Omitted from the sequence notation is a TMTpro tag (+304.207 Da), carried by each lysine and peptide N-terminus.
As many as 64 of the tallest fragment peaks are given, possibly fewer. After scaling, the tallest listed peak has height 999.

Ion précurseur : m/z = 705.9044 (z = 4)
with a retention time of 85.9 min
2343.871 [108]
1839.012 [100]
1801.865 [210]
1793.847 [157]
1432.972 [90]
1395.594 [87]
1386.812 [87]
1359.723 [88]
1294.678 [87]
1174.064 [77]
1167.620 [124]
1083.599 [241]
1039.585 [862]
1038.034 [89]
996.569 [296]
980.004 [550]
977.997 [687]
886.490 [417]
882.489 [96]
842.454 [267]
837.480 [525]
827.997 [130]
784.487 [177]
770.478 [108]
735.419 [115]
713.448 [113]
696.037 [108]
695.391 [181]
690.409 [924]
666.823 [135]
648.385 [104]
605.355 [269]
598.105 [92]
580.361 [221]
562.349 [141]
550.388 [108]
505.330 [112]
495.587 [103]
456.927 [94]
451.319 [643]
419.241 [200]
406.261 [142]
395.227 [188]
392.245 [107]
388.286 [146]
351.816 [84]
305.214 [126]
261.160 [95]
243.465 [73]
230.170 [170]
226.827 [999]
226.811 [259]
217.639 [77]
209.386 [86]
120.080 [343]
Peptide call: SIGQFLVGKDPDIFDEK 99%
Chemical formula: C111[13C]21H209N23[15N]6O37
Monoisotopic mass: 2819.5891 Da
Mass error: -0.2 ppm
Intensity explained: 36%
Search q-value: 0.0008
Species: Bdellovibrio bacteriovorus
Ion assignments:
2343.871 [108] "n/a"
1839.012 [100] "n/a"
1801.865 [210] "n/a"
1793.847 [157] "n/a"
1432.972 [90] "n/a"
1395.594 [87] "n/a"
1386.812 [87] "n/a"
1359.723 [88] "n/a"
1294.678 [87] "n/a"
1174.064 [77] "n/a"
1167.620 [124] "y7"
1083.599 [241] "n/a"
1039.585 [862] "n/a"
1038.034 [89] "n/a"
996.569 [296] "n/a"
980.004 [550] "n/a"
977.997 [687] "n/a"
886.490 [417] "y10++"
882.489 [96] "n/a"
842.454 [267] "y4"
837.480 [525] "b5"
827.997 [130] "n/a"
784.487 [177] "n/a"
770.478 [108] "n/a"
735.419 [115] "n/a"
713.448 [113] "n/a"
696.037 [108] "n/a"
695.391 [181] "y3"
690.409 [924] "b4"
666.823 [135] "n/a"
648.385 [104] "n/a"
605.355 [269] "internal-GKD"
598.105 [92] "n/a"
580.361 [221] "y2"
562.349 [141] "b3"
550.388 [108] "n/a"
505.330 [112] "b2"
495.587 [103] "n/a"
456.927 [94] "n/a"
451.319 [643] "y1"
419.241 [200] "n/a"
406.261 [142] "n/a"
395.227 [188] "n/a"
392.245 [107] "b1"
388.286 [146] "n/a"
351.816 [84] "n/a"
305.214 [126] "cleaved tag"
261.160 [95] "n/a"
243.465 [73] "n/a"
230.170 [170] "n/a"
226.827 [999] "n/a"
226.811 [259] "n/a"
217.639 [77] "n/a"
209.386 [86] "n/a"
120.080 [343] "Imm-F"

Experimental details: The material is from Bdellovibrio bacteriovorus HD100. Sample details: strain: HD100 and K-12 MG1655; material: cell pellet; genotype: wild type; medium: Ca/HEPES buffer. Proteins were subjected to digestion with trypsin. Instrument = Orbitrap Fusion Lumos.